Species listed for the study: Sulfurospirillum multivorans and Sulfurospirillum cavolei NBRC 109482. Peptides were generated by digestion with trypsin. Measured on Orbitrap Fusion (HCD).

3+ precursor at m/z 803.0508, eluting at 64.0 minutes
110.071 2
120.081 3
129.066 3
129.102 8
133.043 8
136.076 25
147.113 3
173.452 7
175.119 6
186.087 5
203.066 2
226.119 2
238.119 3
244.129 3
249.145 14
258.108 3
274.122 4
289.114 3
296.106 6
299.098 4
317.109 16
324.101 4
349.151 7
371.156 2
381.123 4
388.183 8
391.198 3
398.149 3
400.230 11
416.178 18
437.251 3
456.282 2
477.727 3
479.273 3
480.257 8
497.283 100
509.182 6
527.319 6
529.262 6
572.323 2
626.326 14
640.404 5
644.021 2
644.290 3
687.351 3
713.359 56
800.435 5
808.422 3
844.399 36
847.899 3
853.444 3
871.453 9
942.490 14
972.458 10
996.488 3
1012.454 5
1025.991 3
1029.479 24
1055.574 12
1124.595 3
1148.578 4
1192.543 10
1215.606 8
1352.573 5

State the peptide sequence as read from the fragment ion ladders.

Neutral precursor mass: 2406.131 Da, from m/z 803.0508 at charge 3+.

Here is the y series, read from the C-terminus and starting from water plus a proton (19.018):
y1 175.119: +156.101 = R
y(n) 400.230: +225.111 = maybe P + Q; order not shown
y(n) 497.283: +97.053 = P
y(n) 626.326: +129.043 = E
y(n) 713.359: +87.033 = S
y(n) 844.399: +131.040 = M
y(n) 972.458: +128.059 = Q
y(n) 1029.479: +57.021 = G
y(n) 1192.543: +163.064 = Y
y(n) 1352.573: +160.030 = C(+57.02)
Remaining mass between the last y ion and MH+: 1054.56 = a stretch of undetermined residues

b ions read from the N-terminal end; the starting point is a proton (1.007):
b2 203.066: +202.059 = maybe A + M, or D + S; order not shown
b3 317.109: +114.043 = N
b4 416.178: +99.069 = V
b5 529.262: +113.084 = L/I
b6 644.290: +115.028 = D
b8 871.453: +227.163 = maybe K + V; order not shown
b9 942.490: +71.037 = A
b10 1055.574: +113.084 = L/I
b11 1215.606: +160.032 = C(+57.02)

So far the sequence reads <gap 202.059>NVLD<gap 227.163>ALC[Carbamidomethyl]YGQMSEP<gap 225.111>R, with masses in place of the unread parts. Leu and Ile weigh the same, so both are written L.

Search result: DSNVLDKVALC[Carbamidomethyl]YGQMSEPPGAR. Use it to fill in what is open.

- DS: calculated 202.059, observed 202.059
- KV: calculated 227.163, observed 227.163
- PGA: calculated 225.111, observed 225.111
The whole peptide comes to 2406.131 Da, against 2406.131 measured.

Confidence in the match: 0.99
Interpreted peaks: 129.066 -> internal GA; 133.043 -> immonium C(cam); 136.076 -> immonium Y; 175.119 -> y1; 186.087 -> internal GQ; 203.066 -> b2; 226.119 -> internal PGA; 244.129 -> internal DK; 249.145 -> y5++; 274.122 -> internal LC[Carbamidomethyl]; 289.114 -> a3; 296.106 -> internal C[Carbamidomethyl]Y-CO; 299.098 -> b3-H2O; 317.109 -> b3; 324.101 -> internal C[Carbamidomethyl]Y; 349.151 -> internal YGQ; 381.123 -> internal C[Carbamidomethyl]YG; 388.183 -> a4; 400.230 -> y4; 416.178 -> b4; 456.282 -> internal VLDK; 477.727 -> y9-H2O++; 480.257 -> y5-NH3; 497.283 -> y5; 509.182 -> internal C[Carbamidomethyl]YGQ; 529.262 -> b5; 626.326 -> y6; 644.290 -> b6; 713.359 -> y7; 844.399 -> y8; 847.899 -> b15++; 853.444 -> b8-H2O; 871.453 -> b8; 942.490 -> b9; 972.458 -> y9; 996.488 -> y18++; 1012.454 -> y10-NH3; 1029.479 -> y10; 1055.574 -> b10; 1192.543 -> y11; 1215.606 -> b11; 1352.573 -> y12